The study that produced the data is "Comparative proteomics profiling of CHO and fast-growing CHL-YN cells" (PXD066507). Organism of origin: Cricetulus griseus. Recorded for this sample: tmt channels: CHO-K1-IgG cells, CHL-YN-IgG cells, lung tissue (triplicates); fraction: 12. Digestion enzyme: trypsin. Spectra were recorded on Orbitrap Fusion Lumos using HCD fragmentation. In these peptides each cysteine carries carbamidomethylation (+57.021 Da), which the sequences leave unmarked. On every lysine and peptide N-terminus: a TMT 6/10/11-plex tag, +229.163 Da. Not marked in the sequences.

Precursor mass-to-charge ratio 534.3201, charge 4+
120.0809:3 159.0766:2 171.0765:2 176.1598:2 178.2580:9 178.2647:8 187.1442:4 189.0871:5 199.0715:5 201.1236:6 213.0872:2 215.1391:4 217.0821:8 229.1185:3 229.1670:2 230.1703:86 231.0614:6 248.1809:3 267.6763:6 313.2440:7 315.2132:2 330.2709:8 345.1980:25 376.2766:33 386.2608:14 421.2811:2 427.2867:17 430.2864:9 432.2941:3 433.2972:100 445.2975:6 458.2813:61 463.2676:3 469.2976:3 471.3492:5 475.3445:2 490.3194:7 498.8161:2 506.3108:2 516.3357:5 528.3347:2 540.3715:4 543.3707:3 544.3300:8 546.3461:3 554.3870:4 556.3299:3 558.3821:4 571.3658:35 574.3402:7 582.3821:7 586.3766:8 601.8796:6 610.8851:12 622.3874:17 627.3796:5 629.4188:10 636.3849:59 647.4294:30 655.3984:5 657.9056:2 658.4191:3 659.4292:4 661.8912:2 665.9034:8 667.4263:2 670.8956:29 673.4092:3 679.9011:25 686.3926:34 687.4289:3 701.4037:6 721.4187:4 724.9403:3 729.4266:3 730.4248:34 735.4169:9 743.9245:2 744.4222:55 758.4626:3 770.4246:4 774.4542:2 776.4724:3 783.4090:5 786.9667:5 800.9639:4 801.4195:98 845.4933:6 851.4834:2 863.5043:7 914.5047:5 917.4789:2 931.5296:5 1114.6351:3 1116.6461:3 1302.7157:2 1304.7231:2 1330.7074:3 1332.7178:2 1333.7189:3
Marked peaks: [(376.2766, "y1 +K"), (433.2972, "y2 +G"), (267.6763, "y3^2 +T"), (647.4294, "y4 +L"), (776.4724, "y5 +E"), (863.5043, "y6 +S"), (610.8851, "y7^2 +K"), (667.4263, "y8^2 +L"), (724.9403, "y9^2 +D"), (345.1980, "b1 +D"), (458.2813, "b2 +L"), (571.3658, "b3 +L"), (686.3926, "b4 +D"), (801.4195, "b5 +D"), (914.5047, "b6 +L"), (636.3849, "b7^2 +K"), (679.9011, "b8^2 +S"), (744.4222, "b9^2 +E"), (800.9639, "b10^2 +L"), (851.4834, "b11^2 +T"), (516.3357, "y3-H2O"), (629.4188, "y4-H2O"), (315.2132, "y4-H2O^2"), (758.4626, "y5-H2O"), (845.4933, "y6-H2O"), (601.8796, "y7-H2O^2"), (658.4191, "y8-H2O^2"), (783.4090, "b5-H2O"), (627.3796, "b7-H2O^2"), (670.8956, "b8-H2O^2"), (735.4169, "b9-H2O^2"), (430.2864, "a2"), (543.3707, "a3"), (159.0766, "internal TG"), (187.1442, "internal LT-CO"), (189.0871, "internal SE-CO"), (199.0715, "internal SE-H2O"), (201.1236, "internal LD-CO"), (215.1391, "internal LT"), (217.0821, "internal SE"), (229.1185, "internal LD"), (231.0614, "internal DD"), (427.2867, "internal KS-H2O"), (445.2975, "internal KS"), (471.3492, "internal LK"), (540.3715, "internal LKS-H2O"), (556.3299, "internal KSE-H2O"), (558.3821, "internal LKS"), (574.3402, "internal KSE"), (586.3766, "internal DLK"), (673.4092, "internal DLKS"), (687.4289, "internal LKSE"), (701.4037, "internal DDLK"), (230.1703, "cleaved tag")]
Putative peptide: DLLDDLKSELTGK - firm
Mods: only the fixed ones
Matched intensity: 80%
Bonds covered: 12 of 12